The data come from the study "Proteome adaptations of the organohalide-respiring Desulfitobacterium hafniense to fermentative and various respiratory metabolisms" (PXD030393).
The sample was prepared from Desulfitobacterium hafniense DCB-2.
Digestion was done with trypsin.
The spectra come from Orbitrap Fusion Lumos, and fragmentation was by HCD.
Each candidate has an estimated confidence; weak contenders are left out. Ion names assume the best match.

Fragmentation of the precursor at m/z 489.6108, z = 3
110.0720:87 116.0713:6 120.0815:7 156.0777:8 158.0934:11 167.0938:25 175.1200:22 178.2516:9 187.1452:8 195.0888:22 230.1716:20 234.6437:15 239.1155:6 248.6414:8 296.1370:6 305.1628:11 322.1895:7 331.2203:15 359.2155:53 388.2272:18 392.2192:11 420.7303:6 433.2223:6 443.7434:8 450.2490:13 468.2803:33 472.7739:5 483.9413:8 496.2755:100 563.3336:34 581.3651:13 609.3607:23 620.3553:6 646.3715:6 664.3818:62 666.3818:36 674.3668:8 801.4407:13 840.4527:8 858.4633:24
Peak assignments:
175.1200,y1+ +R
322.1895,y2+ +F
450.2490,y3+ +Q
563.3336,y4+ +L
664.3818,y5+ +T
801.4407,y6+ +H
858.4633,y7+ +G
359.2155,b1+ +[TMT6plex]-E
496.2755,b2+ +H
248.6414,b2++
609.3607,b3+ +I
666.3818,b4+ +G
158.0934,y1-NH3+
305.1628,y2-NH3+
433.2223,y3-NH3+
646.3715,y5-H2O+
392.2192,y6-H2O++
840.4527,y7-H2O+
420.7303,y7-H2O++
443.7434,b6-H2O++
331.2203,a1+
468.2803,a2+
581.3651,a3+
167.0938,int GH-CO
195.0888,int GH
239.1155,int HT
296.1370,int GHT
110.0720,imm H
120.0815,imm F
230.1716,cleaved tag
Best match: [TMT6plex]-EHIGHTLQFR
Chance of being right: 0.99
PTMs: a TMT 6/10/11-plex tag on the N-terminus
Elemental formula: C63[13C]4H104N19[15N]O17
Theoretical neutral mass: 1465.7993 Da
Share of listed intensity explained: 88%
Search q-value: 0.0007
Protein match: YcdC (Dhaf_1808, B8FQG2)
Protein positions: 169-178
Measured neutral mass: 1465.811 Da